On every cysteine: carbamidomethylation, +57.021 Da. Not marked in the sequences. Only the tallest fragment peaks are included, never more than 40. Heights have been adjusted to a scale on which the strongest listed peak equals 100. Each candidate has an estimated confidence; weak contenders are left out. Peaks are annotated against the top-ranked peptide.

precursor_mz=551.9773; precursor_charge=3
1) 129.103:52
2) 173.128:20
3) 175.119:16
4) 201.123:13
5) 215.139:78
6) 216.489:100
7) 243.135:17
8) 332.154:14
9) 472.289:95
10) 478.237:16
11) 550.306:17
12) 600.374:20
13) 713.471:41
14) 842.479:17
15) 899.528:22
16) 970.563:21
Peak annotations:
internal SI-CO 173.13
y1 175.12
internal SI 201.12
a2 215.14
b2 243.14
y4 472.29
y10^2 550.31
y5 600.37
y6 713.47
y8 899.53
y9 970.56
Peptide matches:
  LEQALEAADIKPSIR: 99%
Modified residues: none; Calculated mass: 1652.9097 Da; Precursor error: +0.2 ppm; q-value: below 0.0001; From protein: Ribosomal RNA small subunit methyltransferase A (rsmA, P59156); Protein's organism: Streptococcus mutans

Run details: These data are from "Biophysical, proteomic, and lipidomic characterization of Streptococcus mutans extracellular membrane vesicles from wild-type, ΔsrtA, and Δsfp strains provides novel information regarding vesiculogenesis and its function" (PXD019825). The sample was obtained from Streptococcus mutans serotype C. Bligh and Dyer protein extraction, trypsin/Lys-C digestion, nanoLC on C18 with a 260 min gradient, Q Exactive HF Orbitrap, label-free, data-dependent acquisition. The sample: material: cytoplasmic membrane; medium: Terleckyj defined medium; genotype: sfp deletion. Digestion: trypsin. Note that the instrument was Q Exactive HF.